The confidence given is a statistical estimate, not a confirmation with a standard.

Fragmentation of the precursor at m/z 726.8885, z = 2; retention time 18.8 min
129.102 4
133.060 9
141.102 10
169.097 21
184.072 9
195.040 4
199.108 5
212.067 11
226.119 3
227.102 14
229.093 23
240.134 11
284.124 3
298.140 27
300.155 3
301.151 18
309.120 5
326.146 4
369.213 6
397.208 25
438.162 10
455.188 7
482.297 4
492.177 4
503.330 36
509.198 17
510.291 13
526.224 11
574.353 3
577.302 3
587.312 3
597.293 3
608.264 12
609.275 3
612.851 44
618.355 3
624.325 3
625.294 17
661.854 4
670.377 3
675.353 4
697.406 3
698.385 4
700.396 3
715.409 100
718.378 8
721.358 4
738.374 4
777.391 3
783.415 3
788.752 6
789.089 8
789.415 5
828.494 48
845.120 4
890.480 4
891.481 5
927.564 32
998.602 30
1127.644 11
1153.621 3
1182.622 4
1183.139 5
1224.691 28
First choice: NNPEAVIPDSRLK
Estimated probability: 90%
Formula: C62H105N19O21
Intensity explained: 76%
Cleavages seen: 9 of 12
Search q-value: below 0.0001
Protein: Tetratricopeptide repeat protein (Amuc_0543, B2UP11)
Protein's organism: Akkermansia muciniphila
Measured neutral mass: 1451.762 Da
Peak labels:
- y6, 715.409
- y7, 828.494
- y11²⁺, 612.851
- y4, 503.330
- y8, 927.564
- y9, 998.602
- y11, 1224.691
- internal PEA, 298.140
- internal PEAV, 397.208
- b2, 229.093
- b6, 625.294
- b5-NH3, 509.198
- internal PE, 227.102
- internal PEAVI, 510.291
- b6-NH3, 608.264
- b2-NH3, 212.067
- b5, 526.224
- y10, 1127.644
- b4-NH3, 438.162
- prec-NH3²⁺, 718.378
- b4, 455.188
- internal PE-CO, 199.108
- b3-NH3, 309.120
- y1-H2O, 129.102
- y6-NH3, 698.385
- b7-NH3, 721.358
- b7, 738.374
- b3, 326.146
- internal EAV, 300.155
- b11²⁺, 597.293
- y5, 618.355
- y6-H2O, 697.406

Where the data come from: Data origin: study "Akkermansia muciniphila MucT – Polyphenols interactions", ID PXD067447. The sample was taken from Akkermansia muciniphila ATCC BAA-835. Recorded for this sample: strain: MucT (ATCC BAA-835); material: cells; medium: basal medium; treatment: vehicle control; time: 21 h. Proteolytic enzyme: trypsin. Acquisition details: instrument Orbitrap Exploris 480, fragmentation HCD.